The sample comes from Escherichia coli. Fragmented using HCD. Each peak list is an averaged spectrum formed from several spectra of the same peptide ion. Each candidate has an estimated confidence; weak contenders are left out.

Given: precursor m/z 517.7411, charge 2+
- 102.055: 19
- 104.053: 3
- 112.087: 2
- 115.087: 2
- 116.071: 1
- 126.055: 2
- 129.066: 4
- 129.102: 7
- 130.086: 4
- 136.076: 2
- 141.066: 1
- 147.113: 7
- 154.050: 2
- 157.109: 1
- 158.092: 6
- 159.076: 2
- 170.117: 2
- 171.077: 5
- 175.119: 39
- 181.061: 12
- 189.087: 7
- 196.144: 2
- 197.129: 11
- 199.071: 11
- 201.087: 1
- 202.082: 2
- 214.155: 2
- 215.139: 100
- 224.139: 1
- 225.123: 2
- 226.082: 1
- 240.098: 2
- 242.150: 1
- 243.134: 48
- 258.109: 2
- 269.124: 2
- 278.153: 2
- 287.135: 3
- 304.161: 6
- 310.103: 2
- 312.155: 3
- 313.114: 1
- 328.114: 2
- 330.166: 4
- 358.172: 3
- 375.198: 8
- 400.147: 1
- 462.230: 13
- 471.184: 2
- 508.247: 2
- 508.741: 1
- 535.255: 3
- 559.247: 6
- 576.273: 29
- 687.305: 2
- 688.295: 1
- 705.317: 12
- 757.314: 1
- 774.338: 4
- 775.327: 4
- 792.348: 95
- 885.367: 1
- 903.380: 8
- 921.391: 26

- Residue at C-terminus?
  R (arginine).

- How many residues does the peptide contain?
  9 amino acid residues.

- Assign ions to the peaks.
  imm(E) (102.055), imm(R-17) (112.087), internal-SA-18 (141.066), y1-18 (157.109), y1-17 (158.092), internal-SA (159.076), y1 (175.119), internal-AE (201.087), internal-NS (202.082), a2 (215.139), b2-18 (225.123), b2 (243.134), y2-17 (287.135), y2 (304.161), b3-18 (312.155), b3 (330.166), y3-17 (358.172), y3 (375.198), y4 (462.230), y5-17 (559.247), y5 (576.273), y6-18 (687.305), y6-17 (688.295), y6 (705.317), y7-18 (774.338), y7-17 (775.327), y7 (792.348), y8-18 (903.380), y8 (921.391)

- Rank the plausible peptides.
  IESENSAER
Assignment confidence: 0.99

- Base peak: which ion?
  Assignment for m/z 215.139: a2, i.e. the first 2 residues (IE), charge 1+, minus CO.

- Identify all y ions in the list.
  y1, y2, y3, y4, y5, y6, y7 and y8.

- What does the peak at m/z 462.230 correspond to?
  Peak at m/z 462.230, assigned y4: the last 4 residues (SAER), charge 1+.

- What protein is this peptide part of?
  Small ribosomal subunit protein bS1 (rpsA, P0AG67), residues 174 to 182.